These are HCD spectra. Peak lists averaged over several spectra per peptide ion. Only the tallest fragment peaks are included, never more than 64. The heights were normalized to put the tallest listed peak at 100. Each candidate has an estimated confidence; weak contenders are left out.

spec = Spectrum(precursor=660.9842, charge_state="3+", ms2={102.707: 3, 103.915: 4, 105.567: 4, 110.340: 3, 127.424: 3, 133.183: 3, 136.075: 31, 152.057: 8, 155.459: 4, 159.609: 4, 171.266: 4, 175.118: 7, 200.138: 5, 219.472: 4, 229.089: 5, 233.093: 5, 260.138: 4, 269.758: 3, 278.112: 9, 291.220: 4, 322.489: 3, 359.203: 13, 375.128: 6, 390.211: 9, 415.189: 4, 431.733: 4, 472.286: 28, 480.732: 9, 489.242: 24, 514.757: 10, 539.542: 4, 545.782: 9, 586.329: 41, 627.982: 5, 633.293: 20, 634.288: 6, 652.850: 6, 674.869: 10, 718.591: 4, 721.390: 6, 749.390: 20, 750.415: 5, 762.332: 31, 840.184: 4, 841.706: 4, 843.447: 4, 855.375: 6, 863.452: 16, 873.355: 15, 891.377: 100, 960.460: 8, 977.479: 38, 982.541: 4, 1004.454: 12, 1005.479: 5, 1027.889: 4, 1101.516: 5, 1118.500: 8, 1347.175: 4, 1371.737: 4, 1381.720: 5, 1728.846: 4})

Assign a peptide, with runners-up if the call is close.
(itraq4)-DVLNYNNIEENEQSR (99%)

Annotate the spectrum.
ion	m/z
Y immonium	136.075
y1	175.118
internal NN	229.089
b1	260.138
internal NY	278.112
b2	359.203
y3	390.211
b3	472.286
b4	586.329
y5	633.293
y5 isotope	634.288
a5	721.390
b5	749.390
y6	762.332
y7-H2O	873.355
y7	891.377
b7-NH3	960.460
b7	977.479
y8	1004.454
y9	1118.500

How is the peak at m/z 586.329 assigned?
It is b4 at m/z 586.329: the first 4 residues (DVLN), charge 1+.

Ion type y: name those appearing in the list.
y1, y3, y5, y6, y7, y8 and y9.

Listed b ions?
b1, b2, b3, b4, b5 and b7.